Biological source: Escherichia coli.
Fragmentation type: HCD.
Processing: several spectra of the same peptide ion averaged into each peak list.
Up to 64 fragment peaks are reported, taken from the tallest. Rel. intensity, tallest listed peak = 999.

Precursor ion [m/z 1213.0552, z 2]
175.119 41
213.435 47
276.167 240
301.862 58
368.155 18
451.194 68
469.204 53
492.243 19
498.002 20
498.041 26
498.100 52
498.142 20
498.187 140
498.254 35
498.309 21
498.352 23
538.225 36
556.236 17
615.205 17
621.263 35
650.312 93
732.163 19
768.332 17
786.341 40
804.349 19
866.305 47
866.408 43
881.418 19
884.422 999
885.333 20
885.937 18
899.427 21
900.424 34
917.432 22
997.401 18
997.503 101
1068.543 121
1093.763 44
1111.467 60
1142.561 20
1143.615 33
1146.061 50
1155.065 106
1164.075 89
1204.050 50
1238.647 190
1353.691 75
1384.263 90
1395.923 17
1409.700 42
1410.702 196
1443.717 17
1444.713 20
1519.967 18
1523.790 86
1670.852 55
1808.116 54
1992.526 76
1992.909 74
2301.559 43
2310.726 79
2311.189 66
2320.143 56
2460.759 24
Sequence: EQQT(ph)STFLGN(deam)GIAIPHGTTDTR
ID confidence: weak, 45%
Alternative assignments: EQQTS(ph)TFLGN(deam)GIAIPHGTTDTR (very weak, 35%); EQQTST(ph)FLGN(deam)GIAIPHGTTDTR (very weak, 15%)
Too few site-determining ions to place the modification firmly.
Species: Escherichia coli
Peak identities (top candidate):
y8	884.422
y2	276.167
y14	1410.702
y12	1238.647
y10	1068.543
y9	997.503
y6	650.312
parent-H3PO4(2+)	1164.075
y15	1523.790
y13	1353.691
y16	1670.852
b4-H3PO4	469.204
parent-H2O(2+)	1204.050
y8-H2O	866.408
y1	175.119
b8-H3PO4	917.432
b14-H3PO4 13C	1444.713
y4	492.243
b7-H3PO4	804.349
b8-H2O	997.401
b3-H2O	368.155
b14-H3PO4	1443.717
b5-H3PO4	556.236